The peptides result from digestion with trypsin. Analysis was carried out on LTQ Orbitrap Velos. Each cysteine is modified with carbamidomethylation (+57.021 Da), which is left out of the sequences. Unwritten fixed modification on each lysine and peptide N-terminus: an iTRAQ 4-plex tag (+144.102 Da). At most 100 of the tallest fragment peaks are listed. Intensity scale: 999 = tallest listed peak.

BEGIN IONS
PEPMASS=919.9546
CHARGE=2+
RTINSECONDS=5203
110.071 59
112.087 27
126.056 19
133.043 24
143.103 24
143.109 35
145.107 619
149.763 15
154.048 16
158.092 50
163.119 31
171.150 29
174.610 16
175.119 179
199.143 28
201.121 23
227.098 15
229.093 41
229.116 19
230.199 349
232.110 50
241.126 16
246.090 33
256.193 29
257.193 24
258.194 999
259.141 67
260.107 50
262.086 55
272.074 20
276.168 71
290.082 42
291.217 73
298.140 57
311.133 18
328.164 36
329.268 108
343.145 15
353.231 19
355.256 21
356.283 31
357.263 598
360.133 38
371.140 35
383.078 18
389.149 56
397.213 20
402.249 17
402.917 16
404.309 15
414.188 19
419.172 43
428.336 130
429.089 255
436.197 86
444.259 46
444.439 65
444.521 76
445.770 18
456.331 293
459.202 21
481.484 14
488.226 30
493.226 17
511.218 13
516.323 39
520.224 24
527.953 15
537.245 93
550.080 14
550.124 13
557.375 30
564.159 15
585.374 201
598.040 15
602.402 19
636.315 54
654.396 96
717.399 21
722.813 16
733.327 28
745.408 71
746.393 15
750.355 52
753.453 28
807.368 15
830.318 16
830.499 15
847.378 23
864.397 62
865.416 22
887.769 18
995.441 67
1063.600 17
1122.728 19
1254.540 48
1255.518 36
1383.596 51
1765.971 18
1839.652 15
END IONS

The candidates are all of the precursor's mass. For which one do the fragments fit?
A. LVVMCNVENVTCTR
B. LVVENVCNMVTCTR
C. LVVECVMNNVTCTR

Option C: LVVECVMNNVTCTR. The counts of b and y ions that match are 10 for A, 11 for B and 14 for C.

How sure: high
Interpreted peaks: 175.119 (y1), 276.168 (y2), 436.197 (y3), 537.245 (y4), 636.315 (y5), 750.355 (y6), 864.397 (y7), 995.441 (y8), 1254.540 (y10), 258.194 (b1), 357.263 (b2), 456.331 (b3), 585.374 (b4), 745.408 (b5), 158.092 (y1-NH3), 259.141 (y2-NH3), 419.172 (y3-NH3), 520.224 (y4-NH3), 733.327 (y6-NH3), 847.378 (y7-NH3), 230.199 (a1), 329.268 (a2), 428.336 (a3), 557.375 (a4), 717.399 (a5), 171.150 (internal VV-CO), 199.143 (internal VV), 201.121 (internal VT), 229.093 (internal NN), 229.116 (internal VE), 232.110 (internal CV-CO), 246.090 (internal MN), 260.107 (internal CV), 262.086 (internal TC), 272.074 (internal EC-H2O), 290.082 (internal EC), 328.164 (internal NNV), 360.133 (internal MNN), 371.140 (internal VEC-H2O), 389.149 (internal VEC), 459.202 (internal VMNN), 488.226 (internal VVEC), 112.087 (immonium R-NH3), 133.043 (immonium C(cam)), 145.107 (cleaved tag)